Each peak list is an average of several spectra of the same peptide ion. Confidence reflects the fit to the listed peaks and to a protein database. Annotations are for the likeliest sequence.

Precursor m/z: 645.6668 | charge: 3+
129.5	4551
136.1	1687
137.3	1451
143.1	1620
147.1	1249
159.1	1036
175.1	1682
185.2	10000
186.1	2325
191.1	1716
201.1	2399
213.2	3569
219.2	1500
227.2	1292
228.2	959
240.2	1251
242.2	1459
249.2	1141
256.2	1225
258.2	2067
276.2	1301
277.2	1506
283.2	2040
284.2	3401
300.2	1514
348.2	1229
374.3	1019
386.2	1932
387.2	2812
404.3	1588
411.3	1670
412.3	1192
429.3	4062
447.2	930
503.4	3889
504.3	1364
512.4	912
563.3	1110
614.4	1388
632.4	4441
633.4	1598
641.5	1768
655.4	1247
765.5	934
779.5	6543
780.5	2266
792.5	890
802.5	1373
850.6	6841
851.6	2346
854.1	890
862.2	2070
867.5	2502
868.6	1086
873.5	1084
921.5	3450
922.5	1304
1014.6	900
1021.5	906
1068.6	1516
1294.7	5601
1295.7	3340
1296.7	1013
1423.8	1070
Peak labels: {"147.1": "y1 +K", "276.2": "y2 +E", "404.3": "y3 +Q", "503.4": "y4 +V", "632.4": "y5 +E", "779.5": "y6 +F", "850.6": "y7 +A", "921.5": "y8 +A", "1068.6": "y9 +F", "1294.7": "y11 +PE", "1423.8": "y12 +E", "862.2": "y15++ +NGK", "213.2": "b2 +LV", "512.4": "b5 +NGK", "641.5": "b6 +E", "867.5": "b8 +PE", "1014.6": "b9 +F", "387.2": "y3-NH3", "614.4": "y5-H2O", "185.2": "a2", "504.3": "y4 M+1", "633.4": "y5 M+1", "780.5": "y6 M+1", "851.6": "y7 M+1", "868.6": "b8 M+1", "922.5": "y8 M+1", "1295.7": "y11 M+1"}
ID: LVNGKEPEFAAFEVQEK (confidence 99%)
Theoretical neutral mass: 1933.9785 Da; Intensity explained: 56%; Backbone bonds with an ion: 12 of 16

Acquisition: Organism: Zea mays. Fragment ions were generated by HCD. Fragment tolerance: 0.5 m/z.